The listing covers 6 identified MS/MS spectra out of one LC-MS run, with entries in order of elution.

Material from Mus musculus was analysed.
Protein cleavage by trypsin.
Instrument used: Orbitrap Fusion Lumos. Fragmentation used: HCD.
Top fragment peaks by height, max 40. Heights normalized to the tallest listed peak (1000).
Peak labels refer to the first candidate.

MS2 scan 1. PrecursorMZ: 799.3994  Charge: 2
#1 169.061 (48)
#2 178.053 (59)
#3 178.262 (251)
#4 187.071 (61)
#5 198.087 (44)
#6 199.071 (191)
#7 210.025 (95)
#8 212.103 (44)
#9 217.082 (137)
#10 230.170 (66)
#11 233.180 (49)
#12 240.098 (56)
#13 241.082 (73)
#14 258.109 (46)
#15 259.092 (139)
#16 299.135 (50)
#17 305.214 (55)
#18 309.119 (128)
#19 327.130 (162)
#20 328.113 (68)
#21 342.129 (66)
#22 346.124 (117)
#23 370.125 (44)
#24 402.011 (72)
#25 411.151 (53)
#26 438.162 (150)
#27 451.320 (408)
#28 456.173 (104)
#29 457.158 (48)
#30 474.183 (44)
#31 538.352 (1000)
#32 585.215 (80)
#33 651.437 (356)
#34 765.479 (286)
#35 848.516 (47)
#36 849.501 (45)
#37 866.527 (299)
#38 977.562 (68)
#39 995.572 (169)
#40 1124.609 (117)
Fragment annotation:
451.32	y1
538.35	y2
651.44	y3
765.48	y4
866.53	y5
995.57	y6
1124.61	y7
187.07	b2
258.11	b3
474.18	b5
848.52	y5-H2O
849.50	y5-NH3
977.56	y6-H2O
169.06	b2-H2O
240.10	b3-H2O
327.13	b4-H2O
456.17	b5-H2O
585.22	b6-H2O
199.07	internal-SE-H2O
217.08	internal-SE
241.08	internal-EE-H2O
259.09	internal-EE
328.11	internal-SEE-H2O
346.12	internal-SEE
305.21	whole tag
Possible sequences:
1) EGASEEETNLSK(+304.21), 0.99
Protein match: Carboxylesterase 1C (Ces1c, P23953); Residues whose order the peaks leave open: E1-G2, S4-E5

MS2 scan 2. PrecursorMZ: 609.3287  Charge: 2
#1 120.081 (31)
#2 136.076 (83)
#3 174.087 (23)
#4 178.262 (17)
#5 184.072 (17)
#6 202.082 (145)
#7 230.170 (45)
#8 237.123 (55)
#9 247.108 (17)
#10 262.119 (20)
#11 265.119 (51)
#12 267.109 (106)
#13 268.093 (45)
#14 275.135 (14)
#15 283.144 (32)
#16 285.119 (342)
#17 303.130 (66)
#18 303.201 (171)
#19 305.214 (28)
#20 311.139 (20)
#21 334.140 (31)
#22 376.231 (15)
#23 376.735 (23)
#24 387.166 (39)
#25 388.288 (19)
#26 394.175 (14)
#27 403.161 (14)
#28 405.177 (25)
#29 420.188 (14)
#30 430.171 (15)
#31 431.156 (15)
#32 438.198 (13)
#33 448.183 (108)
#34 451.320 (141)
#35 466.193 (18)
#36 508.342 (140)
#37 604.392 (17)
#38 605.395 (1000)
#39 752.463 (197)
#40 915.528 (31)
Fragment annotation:
451.32	y1
508.34	y2
605.40	y3
752.46	y4
376.74	y4^2
915.53	y5
202.08	b2
303.13	b3
466.19	b4
184.07	b2-H2O
285.12	b3-H2O
448.18	b4-H2O
174.09	a2
275.14	a3
438.20	a4
237.12	internal-TY-CO
247.11	internal-TY-H2O
265.12	internal-TY
283.14	internal-YF-CO
311.14	internal-YF
120.08	F immonium
136.08	Y immonium
305.21	whole tag
Possible sequences:
1) NSTYFPGK(+304.21), 0.99
Protein match: Band 3 anion transport protein (Slc4a1, P04919); Residues whose order the peaks leave open: N1-S2

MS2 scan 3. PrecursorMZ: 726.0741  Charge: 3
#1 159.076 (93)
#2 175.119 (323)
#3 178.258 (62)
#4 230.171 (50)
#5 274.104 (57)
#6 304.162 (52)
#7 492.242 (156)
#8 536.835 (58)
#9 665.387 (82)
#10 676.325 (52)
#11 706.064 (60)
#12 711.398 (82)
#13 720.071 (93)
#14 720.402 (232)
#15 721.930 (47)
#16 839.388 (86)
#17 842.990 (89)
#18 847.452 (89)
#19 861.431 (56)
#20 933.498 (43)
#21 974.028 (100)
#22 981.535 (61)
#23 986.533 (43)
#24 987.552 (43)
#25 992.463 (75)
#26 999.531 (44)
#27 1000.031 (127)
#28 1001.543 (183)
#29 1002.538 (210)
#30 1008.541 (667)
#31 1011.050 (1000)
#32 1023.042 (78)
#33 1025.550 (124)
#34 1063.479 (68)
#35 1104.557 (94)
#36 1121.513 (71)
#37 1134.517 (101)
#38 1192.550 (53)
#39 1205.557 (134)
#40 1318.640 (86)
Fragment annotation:
175.12	y1
304.16	y2
492.24	y4
847.45	y7
1104.56	y9
536.84	b4^2
665.39	b6^2
721.93	b7^2
842.99	b9^2
1001.54	b12^2
720.07	prec-H2O^3
720.40	prec-NH3^3
Possible sequences:
1) (+304.21)-K(+304.21)LAEQELIETSER with a sodium ion in place of a proton (+21.982 Da) (unlocalised), 0.90

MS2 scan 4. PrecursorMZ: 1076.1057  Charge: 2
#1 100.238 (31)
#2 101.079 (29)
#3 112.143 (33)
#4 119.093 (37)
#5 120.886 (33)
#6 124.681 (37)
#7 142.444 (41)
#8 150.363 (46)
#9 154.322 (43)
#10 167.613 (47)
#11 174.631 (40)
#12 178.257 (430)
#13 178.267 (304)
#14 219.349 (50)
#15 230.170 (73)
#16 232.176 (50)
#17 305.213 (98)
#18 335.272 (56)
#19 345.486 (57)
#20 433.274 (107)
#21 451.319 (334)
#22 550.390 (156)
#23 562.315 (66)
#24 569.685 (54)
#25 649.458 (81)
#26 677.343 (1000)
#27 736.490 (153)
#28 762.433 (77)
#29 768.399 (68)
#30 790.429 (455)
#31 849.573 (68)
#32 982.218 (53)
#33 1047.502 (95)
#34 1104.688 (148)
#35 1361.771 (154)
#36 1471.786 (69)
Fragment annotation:
451.32	y1
550.39	y2
649.46	y3
736.49	y4
849.57	y5
1104.69	y8
1361.77	y10
433.27	b1
562.32	b2
677.34	b3
790.43	b4
1047.50	b6
762.43	a4
305.21	whole tag
Possible sequences:
1) (+304.21)-QEDIPC(+57.02)PASLSVVK(+304.21), 0.99
Protein match: Caveolae-associated protein 4 (Cavin4, A2AMM0); Residues whose order the peaks leave open: P5-C6, P7-S9

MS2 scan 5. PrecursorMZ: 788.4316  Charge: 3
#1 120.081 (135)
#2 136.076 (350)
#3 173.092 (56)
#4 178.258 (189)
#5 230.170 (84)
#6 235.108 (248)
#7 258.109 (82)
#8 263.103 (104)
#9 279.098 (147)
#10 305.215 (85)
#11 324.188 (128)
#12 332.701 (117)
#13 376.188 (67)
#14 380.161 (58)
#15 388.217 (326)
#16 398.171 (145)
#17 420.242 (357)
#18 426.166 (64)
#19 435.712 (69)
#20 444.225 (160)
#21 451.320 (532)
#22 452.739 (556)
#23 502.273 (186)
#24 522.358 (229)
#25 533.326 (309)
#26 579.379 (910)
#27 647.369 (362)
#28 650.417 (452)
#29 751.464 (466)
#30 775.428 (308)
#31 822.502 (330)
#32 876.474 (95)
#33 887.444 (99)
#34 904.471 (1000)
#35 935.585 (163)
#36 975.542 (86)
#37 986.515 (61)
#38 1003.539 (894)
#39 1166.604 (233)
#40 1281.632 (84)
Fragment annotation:
451.32	y1
522.36	y2
579.38	y3
650.42	y4
751.46	y5
822.50	y6
935.59	y7
420.24	b1
533.33	b2
647.37	b3
775.43	b4
904.47	b5
1003.54	b6
1166.60	b7
1281.63	b8
887.44	b5-NH3
986.52	b6-NH3
876.47	a5
975.54	a6
173.09	internal-AT
235.11	internal-N(+0.98)F-CO
258.11	internal-QE
263.10	internal-N(+0.98)F
279.10	internal-YN(+0.98)
376.19	internal-N(+0.98)FL
426.17	internal-YN(+0.98)F
120.08	F immonium
136.08	Y immonium
305.22	whole tag
Possible sequences:
1) (+304.21)-DINQEVYN(+0.98)FLATAGAK(+304.21), 0.95
Protein match: Aconitate hydratase, mitochondrial (Aco2, Q99KI0); Residues whose order the peaks leave open: none

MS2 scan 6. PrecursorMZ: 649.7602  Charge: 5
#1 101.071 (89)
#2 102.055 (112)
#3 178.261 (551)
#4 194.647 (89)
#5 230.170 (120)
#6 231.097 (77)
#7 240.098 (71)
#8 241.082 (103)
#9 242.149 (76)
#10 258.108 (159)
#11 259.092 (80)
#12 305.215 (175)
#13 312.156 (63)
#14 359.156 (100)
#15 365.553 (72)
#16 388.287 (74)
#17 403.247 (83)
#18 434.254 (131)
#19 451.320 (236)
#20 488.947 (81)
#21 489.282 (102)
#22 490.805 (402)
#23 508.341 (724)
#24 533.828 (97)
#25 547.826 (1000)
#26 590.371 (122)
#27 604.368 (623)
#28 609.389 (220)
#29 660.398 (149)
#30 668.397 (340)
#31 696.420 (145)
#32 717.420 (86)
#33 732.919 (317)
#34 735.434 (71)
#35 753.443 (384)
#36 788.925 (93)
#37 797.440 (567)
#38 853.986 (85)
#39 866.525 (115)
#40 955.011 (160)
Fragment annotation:
451.32	y1
508.34	y2
434.25	b1
490.81	b3^2
547.83	b4^2
604.37	b5^2
668.40	b6^2
732.92	b7^2
797.44	b8^2
853.99	b9^2
955.01	b11^2
788.93	b8-NH3^2
231.10	internal-TE
240.10	internal-QE-H2O
241.08	internal-EE-H2O
242.15	internal-LQ
258.11	internal-QE
259.09	internal-EE
359.16	internal-TEQ
101.07	Q immonium
102.06	E immonium
305.22	whole tag
Possible sequences:
1) (+304.21)-ENK(+304.21)NLQEEISDLTEQLGEGGK(+304.21) as its M+1 isotope, 0.98
Protein match: Myosin-6 (Myh6, Q02566); Residues whose order the peaks leave open: N2-K3, S10-D11, L12-G19